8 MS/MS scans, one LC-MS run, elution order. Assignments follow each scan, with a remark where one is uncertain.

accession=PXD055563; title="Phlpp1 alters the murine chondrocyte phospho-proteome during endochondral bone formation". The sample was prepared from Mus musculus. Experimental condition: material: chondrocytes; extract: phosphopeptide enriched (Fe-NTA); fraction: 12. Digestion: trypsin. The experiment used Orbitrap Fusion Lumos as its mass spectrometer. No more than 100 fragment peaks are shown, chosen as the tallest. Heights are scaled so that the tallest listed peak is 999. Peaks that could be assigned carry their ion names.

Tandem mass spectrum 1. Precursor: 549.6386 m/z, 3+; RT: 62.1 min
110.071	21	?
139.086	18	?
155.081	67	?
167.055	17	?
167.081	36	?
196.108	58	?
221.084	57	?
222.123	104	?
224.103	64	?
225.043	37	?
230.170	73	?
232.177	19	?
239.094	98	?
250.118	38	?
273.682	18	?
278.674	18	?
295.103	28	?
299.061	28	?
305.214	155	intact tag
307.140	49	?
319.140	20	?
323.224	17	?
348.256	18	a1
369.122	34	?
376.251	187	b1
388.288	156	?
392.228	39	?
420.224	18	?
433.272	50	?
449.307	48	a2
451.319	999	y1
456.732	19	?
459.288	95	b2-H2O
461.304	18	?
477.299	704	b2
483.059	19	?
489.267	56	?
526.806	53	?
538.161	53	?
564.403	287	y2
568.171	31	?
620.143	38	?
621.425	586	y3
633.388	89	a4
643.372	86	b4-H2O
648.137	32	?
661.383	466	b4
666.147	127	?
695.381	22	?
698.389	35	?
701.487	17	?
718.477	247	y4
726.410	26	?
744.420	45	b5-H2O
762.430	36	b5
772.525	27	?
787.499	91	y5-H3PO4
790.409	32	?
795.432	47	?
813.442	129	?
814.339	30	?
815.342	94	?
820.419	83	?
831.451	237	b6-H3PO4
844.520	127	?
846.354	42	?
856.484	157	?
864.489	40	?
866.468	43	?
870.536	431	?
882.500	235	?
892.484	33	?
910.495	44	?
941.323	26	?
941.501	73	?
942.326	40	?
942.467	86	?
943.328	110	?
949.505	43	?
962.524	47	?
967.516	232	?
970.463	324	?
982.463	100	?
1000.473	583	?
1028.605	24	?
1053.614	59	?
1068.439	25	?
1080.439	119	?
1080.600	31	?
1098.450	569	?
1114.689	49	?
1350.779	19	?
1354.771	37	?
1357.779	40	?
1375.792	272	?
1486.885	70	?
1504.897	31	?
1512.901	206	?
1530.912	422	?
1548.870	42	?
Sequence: [TMTpro]-ATPSTS[Phospho]PGLK[TMTpro], high
From protein: CASP8-associated protein 2 (Casp8ap2, Q9WUF3)
Protein's organism: Mus musculus
Order taken from the database: P3-S4

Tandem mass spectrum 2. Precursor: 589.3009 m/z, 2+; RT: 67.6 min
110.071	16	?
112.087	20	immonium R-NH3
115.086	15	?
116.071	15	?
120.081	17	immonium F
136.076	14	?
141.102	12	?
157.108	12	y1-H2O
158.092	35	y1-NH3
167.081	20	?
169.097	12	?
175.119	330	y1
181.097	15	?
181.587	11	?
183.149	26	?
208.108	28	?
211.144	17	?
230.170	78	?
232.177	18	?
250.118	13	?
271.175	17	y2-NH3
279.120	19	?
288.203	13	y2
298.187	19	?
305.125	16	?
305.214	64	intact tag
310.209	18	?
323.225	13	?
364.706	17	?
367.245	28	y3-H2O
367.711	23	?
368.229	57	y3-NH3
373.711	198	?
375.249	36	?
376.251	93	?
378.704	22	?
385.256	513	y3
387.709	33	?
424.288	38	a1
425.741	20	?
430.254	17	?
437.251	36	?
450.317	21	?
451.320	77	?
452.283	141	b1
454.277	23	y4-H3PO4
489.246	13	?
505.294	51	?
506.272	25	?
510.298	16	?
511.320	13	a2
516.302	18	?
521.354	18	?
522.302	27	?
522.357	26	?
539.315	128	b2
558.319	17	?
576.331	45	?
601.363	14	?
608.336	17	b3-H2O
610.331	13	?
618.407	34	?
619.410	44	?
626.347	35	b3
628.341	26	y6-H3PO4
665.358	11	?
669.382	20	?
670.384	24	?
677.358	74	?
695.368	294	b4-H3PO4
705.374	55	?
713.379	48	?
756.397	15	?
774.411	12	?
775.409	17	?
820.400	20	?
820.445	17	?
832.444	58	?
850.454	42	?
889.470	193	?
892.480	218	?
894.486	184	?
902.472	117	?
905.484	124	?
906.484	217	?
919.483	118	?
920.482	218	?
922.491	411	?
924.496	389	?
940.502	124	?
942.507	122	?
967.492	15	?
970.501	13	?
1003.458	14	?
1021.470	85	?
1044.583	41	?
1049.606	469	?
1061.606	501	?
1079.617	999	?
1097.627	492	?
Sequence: [TMTpro]-FSSS[Phospho]PLR, high
From protein: Retinoblastoma-associated protein (Rb1, P13405)
Protein's organism: Mus musculus
Order taken from the database: none

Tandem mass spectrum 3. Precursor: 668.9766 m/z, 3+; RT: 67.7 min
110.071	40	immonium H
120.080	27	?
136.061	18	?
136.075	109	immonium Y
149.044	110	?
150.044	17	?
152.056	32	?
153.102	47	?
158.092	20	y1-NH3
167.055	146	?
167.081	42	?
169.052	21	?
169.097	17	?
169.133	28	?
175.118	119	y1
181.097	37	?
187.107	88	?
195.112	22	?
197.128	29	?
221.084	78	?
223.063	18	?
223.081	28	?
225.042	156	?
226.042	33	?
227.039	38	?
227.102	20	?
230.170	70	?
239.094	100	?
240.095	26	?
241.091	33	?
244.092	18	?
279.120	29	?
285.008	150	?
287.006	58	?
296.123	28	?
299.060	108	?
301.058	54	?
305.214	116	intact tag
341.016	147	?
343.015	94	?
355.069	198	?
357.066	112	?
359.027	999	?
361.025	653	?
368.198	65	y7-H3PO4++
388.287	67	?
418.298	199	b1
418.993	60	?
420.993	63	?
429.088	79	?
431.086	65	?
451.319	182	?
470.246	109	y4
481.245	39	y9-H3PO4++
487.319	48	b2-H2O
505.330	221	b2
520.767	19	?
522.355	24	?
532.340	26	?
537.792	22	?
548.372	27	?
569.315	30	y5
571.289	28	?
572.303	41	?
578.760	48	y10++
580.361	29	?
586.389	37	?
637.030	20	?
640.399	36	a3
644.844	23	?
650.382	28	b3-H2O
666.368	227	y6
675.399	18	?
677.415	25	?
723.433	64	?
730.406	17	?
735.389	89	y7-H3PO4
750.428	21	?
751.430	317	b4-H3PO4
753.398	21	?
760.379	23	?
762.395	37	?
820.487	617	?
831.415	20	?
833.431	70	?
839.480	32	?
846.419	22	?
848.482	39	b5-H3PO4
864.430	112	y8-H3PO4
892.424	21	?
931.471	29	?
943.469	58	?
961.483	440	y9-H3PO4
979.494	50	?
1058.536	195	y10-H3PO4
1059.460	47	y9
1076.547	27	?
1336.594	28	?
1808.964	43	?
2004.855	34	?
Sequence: [TMTpro]-ISYT[Phospho]PPES[Phospho]PVASHR, high
From protein: Transcription factor ETV6 (Etv6, P97360)
Protein's organism: Mus musculus
Order taken from the database: Y3-T4, P6-S8, A11-H13

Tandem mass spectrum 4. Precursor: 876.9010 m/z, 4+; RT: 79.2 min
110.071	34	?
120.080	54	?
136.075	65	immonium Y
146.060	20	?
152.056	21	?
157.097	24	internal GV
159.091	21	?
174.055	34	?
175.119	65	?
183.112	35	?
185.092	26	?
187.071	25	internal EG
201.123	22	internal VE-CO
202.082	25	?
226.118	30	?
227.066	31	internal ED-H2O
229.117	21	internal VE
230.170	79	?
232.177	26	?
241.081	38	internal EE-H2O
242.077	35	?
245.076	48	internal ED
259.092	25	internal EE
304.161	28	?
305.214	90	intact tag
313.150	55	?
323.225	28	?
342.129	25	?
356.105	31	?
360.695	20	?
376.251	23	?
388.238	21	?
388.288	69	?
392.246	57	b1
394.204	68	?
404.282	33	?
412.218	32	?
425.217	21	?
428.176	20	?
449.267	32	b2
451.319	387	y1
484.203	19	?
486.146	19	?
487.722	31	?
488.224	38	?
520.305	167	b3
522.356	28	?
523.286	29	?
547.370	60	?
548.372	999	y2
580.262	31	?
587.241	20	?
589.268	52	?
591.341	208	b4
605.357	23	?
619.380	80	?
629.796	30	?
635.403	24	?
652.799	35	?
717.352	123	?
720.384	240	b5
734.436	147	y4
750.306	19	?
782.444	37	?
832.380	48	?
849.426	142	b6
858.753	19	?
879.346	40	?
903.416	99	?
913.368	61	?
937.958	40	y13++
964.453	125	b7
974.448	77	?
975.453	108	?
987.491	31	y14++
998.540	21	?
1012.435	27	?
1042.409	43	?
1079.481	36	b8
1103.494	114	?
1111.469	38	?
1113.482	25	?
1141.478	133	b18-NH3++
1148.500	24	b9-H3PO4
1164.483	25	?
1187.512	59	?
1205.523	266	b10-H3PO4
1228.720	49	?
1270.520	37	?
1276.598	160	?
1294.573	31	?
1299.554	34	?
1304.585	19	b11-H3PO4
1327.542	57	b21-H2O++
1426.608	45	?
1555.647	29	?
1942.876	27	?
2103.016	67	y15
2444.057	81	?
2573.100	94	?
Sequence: [TMTpro]-SGAAEEDDS[Phospho]GVEVYYREGEDEVGEPK[TMTpro], high
From protein: Protein RRP5 homolog (Pdcd11, Q6NS46)
Protein's organism: Mus musculus
Order taken from the database: S9-V11, Y14-V22, G23-E24

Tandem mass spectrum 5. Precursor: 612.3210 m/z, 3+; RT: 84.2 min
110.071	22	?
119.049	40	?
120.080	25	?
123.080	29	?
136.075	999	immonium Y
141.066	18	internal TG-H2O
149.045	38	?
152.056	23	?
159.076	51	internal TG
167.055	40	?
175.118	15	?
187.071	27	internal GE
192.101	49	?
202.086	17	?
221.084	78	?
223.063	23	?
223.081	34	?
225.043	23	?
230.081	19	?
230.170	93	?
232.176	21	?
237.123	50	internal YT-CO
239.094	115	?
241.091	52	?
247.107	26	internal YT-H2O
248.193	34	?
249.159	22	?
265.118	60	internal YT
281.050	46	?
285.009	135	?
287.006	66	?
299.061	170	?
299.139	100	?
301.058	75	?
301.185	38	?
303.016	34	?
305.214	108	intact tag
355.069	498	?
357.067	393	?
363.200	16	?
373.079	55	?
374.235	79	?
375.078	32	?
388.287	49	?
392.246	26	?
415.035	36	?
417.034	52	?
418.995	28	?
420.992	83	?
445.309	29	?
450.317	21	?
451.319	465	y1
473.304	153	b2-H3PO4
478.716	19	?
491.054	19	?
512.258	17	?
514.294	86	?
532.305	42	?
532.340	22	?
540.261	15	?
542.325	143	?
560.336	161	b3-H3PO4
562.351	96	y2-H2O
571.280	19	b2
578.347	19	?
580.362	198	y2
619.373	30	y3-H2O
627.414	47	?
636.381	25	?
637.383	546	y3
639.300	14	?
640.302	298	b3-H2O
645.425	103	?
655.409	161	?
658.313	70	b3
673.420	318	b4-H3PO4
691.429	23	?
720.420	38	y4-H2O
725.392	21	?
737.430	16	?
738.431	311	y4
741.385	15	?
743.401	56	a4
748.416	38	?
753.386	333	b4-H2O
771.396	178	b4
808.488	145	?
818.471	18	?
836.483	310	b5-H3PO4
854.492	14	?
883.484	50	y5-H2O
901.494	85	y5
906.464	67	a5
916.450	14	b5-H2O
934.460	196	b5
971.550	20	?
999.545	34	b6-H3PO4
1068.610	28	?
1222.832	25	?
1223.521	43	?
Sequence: [TMTpro]-S[Phospho]VSLYYTGEK[TMTpro], high
From protein: Nucleolin (Ncl, P09405)
Protein's organism: Mus musculus
Order taken from the database: S1-V2

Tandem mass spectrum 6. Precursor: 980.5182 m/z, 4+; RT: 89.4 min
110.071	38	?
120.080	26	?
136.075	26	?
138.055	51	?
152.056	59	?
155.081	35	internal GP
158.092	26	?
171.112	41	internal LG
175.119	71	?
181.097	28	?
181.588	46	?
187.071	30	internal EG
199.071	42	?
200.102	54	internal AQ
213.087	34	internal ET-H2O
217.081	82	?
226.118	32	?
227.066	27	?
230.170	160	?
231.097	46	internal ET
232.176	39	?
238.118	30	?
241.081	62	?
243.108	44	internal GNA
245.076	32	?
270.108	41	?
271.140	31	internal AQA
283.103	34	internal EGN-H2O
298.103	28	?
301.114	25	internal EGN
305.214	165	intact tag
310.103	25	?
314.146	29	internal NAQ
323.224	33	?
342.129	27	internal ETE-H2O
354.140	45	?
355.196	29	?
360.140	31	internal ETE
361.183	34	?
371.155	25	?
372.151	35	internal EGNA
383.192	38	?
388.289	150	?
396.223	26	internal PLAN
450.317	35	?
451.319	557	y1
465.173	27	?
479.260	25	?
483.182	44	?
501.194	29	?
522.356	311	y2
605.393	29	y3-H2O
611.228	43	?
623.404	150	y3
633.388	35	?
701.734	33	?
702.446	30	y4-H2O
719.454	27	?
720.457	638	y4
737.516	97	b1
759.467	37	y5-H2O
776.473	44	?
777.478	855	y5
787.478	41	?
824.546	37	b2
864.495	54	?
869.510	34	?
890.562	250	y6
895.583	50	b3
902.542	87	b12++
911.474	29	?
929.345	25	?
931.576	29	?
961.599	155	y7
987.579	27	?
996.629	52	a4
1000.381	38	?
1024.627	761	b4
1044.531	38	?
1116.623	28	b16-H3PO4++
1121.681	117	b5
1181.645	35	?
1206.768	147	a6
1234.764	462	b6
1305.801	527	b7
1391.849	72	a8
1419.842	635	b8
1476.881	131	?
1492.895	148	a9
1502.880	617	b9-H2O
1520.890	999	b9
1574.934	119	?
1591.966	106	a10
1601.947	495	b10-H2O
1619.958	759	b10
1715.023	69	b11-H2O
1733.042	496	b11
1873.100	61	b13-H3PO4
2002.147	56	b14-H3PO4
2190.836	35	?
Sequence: [TMTpro]-K[TMTpro]SAEPLANTVLAS[Phospho]ETEEEGNAQALGPTAK[TMTpro], fairly high / [TMTpro]-K[TMTpro]SAEPLANTVLASET[Phospho]EEEGNAQALGPTAK[TMTpro], very low
Same sequence; the site is what is uncertain.
From protein: Treacle protein (Tcof1, O08784)
Protein's organism: Mus musculus
Order taken from the database: S13-Q22

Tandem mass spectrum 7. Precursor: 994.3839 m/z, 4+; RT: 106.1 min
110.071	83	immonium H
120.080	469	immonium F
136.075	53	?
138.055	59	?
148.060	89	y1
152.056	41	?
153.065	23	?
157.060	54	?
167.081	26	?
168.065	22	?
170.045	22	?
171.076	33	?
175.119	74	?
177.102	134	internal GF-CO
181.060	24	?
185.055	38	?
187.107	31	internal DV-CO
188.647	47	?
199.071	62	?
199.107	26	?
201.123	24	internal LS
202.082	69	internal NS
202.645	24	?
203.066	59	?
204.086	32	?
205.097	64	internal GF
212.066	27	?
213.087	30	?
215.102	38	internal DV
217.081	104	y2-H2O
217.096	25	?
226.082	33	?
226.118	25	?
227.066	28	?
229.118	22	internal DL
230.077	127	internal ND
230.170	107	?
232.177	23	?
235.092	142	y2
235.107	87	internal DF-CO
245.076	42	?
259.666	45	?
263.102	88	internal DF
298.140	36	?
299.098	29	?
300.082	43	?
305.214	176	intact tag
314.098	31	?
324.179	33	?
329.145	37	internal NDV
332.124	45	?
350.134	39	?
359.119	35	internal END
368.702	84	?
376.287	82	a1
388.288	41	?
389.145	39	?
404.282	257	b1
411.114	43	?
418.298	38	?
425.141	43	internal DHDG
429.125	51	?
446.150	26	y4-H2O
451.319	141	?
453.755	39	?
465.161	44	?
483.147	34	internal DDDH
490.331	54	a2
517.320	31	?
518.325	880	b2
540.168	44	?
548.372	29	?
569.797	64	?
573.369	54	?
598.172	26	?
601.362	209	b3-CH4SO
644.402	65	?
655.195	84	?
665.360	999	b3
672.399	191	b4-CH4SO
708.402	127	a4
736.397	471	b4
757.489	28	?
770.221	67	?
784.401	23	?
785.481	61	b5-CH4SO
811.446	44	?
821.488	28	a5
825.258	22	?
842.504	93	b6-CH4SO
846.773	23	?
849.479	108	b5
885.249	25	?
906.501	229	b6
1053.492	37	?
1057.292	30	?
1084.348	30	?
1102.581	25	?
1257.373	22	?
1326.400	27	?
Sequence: [TMTpro]-VNM[Oxidation]ALGFS[Phospho]DFDLSEGDDDDHDGDDAENDVDNSE, low / [TMTpro]-VNM[Oxidation]ALGFSDFDLS[Phospho]EGDDDDHDGDDAENDVDNSE, very low
Same sequence; the site is what is uncertain.
From protein: Isoform ZAKbeta of Mitogen-activated protein kinase kinase kinase 20 (Map3k20, Q9ESL4-2)
Protein's organism: Mus musculus

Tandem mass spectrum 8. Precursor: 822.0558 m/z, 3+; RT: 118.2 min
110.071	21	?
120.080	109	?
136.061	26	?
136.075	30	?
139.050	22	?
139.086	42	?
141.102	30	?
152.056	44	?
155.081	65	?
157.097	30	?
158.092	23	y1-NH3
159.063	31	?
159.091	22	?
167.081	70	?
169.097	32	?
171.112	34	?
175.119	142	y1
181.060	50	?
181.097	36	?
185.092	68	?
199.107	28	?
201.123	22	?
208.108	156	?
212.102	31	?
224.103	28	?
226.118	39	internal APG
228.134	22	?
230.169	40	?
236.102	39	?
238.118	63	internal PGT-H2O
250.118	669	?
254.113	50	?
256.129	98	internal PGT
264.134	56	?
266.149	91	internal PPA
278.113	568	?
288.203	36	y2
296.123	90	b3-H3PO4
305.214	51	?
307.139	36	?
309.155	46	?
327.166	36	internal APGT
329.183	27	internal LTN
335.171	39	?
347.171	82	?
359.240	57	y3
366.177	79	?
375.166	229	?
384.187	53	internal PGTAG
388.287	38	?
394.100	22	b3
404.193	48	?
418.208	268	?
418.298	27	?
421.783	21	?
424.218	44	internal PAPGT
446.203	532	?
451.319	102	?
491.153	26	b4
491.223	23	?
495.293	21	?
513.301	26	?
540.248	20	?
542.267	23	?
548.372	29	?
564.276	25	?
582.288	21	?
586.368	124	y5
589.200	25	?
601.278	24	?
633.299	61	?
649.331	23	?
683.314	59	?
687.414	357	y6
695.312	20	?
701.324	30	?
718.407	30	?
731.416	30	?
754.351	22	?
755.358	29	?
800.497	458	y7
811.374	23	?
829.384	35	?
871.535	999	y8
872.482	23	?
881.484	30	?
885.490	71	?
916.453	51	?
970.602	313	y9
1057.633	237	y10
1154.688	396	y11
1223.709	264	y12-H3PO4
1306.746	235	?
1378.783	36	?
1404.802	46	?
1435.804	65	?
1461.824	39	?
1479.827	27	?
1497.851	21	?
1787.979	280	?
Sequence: [Acetyl]-SS[Phospho]PPAPGTAGPTS[Phospho]PSVALTNLALR, medium / [Acetyl]-S[Phospho]SPPAPGTAGPTS[Phospho]PSVALTNLALR, very low
Same sequence; the site is what is uncertain.
From protein: Serine and arginine-rich splicing factor 11 (Srsf11, E9Q6E5)
Protein's organism: Mus musculus